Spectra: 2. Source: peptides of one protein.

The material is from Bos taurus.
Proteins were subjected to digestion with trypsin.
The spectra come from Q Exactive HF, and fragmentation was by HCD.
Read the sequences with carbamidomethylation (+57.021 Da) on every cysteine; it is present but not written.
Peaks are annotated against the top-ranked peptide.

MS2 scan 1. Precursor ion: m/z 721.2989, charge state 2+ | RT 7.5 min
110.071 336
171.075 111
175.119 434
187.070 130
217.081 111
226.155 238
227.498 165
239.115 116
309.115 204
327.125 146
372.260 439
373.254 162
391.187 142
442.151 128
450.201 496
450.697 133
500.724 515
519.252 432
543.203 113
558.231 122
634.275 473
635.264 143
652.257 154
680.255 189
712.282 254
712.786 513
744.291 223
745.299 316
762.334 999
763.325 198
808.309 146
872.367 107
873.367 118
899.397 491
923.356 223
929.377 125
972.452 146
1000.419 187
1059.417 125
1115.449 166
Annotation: 175.12 = y1 +R, 391.19 = y3 +SE, 519.25 = y4 +Q, 634.28 = y5 +D, 762.33 = y6 +Q, 899.40 = y7 +H, 450.20 = y7(2+), 1000.42 = y8 +T, 500.72 = y8(2+), 1115.45 = y9 +D, 558.23 = y9(2+), 327.13 = b3 +[-17.0265]-QSQ, 442.15 = b4 +D, 543.20 = b5 +T, 680.26 = b6 +H, 808.31 = b7 +Q, 923.36 = b8 +D, 745.30 = y6-17, 309.12 = b3-18, 171.08 = a2, 712.28 = parent-18(2+), 712.79 = parent-17(2+), 217.08 = internal DT, 239.12 = internal TH, 110.07 = immonium H
Best match: [-17.0265]-QSQDTHQDQSER
Match confidence: firm

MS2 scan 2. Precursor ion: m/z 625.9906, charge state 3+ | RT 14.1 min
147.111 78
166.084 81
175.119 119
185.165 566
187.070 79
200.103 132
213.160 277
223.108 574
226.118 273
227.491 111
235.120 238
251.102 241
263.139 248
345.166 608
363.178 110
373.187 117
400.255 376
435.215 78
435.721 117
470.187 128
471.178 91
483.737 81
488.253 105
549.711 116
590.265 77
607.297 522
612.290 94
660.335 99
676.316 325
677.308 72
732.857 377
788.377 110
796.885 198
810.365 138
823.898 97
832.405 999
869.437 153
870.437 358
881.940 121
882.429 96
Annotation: 175.12 = y1 +R, 810.37 = y7, 483.74 = y8(2+) +R, 612.29 = y10(2+) +QE, 676.32 = y11(2+) +Q, 732.86 = y12(2+) +I, 796.89 = y13(2+) +Q, 832.41 = y14(2+) +A, 881.94 = y15(2+) +V, 213.16 = b2 +LV, 788.38 = y13-17(2+), 823.90 = y14-17(2+), 185.17 = a2
Best match: LVAQIQQERPPCHSGR
Match confidence: firm

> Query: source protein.
Repetin (RPTN, A0A3Q1M4I0).

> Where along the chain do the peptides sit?
QSQDTHQDQSER (140-151), LVAQIQQERPPCHSGR (845-860).

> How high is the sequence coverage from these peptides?
2% coverage, from 28 of 1236 residues.